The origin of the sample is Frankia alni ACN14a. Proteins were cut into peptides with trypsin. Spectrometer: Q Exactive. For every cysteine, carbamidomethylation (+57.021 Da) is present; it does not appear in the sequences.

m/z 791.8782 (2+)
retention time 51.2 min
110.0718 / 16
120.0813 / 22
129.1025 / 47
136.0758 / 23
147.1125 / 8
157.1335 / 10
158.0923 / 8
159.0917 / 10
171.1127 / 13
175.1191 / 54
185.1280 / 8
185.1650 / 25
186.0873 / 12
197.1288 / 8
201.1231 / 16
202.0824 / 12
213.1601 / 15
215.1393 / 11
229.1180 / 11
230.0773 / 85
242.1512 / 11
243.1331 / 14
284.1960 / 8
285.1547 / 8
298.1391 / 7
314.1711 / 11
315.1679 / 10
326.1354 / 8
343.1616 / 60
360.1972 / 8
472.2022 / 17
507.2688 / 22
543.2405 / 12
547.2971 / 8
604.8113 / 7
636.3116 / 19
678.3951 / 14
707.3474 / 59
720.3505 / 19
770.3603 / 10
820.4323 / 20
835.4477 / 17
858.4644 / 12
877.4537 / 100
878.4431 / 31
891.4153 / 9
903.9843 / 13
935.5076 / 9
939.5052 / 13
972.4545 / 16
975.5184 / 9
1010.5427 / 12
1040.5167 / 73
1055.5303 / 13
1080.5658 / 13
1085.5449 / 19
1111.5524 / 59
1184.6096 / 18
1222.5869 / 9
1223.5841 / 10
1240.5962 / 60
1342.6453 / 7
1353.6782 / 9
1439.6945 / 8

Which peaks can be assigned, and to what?
* 175.1191 = y1
* 360.1972 = y3
* 507.2688 = y4
* 636.3116 = y5
* 707.3474 = y6
* 820.4323 = y7
* 877.4537 = y8
* 1040.5167 = y9
* 1111.5524 = y10
* 1240.5962 = y11
* 1353.6782 = y12
* 230.0773 = b2
* 343.1616 = b3
* 472.2022 = b4
* 543.2405 = b5
* 158.0923 = y1-NH3
* 1222.5869 = y11-H2O
* 326.1354 = b3-NH3
* 202.0824 = a2
* 315.1679 = a3
* 171.1127 = int(GI)
* 186.0873 = int(NA)
* 201.1231 = int(DI-CO)
* 215.1393 = int(IE-CO)
* 229.1180 = int(DI)
* 243.1331 = int(IE)
* 314.1711 = int(IEA)
* 120.0813 = imm. F
* 136.0758 = imm. Y
* 1223.5841 = y11-H2O M+1

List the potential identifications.
NDIEAYGIAEFNAR
P(correct): 0.99
Probable co-eluting peptide: AIGGVVLTTGGYGFNR/2 at m/z 791.43, with b2 185.1280, b3 242.1512, y7 770.3603, y9 972.4545, y10 1085.5449, y11 1184.6096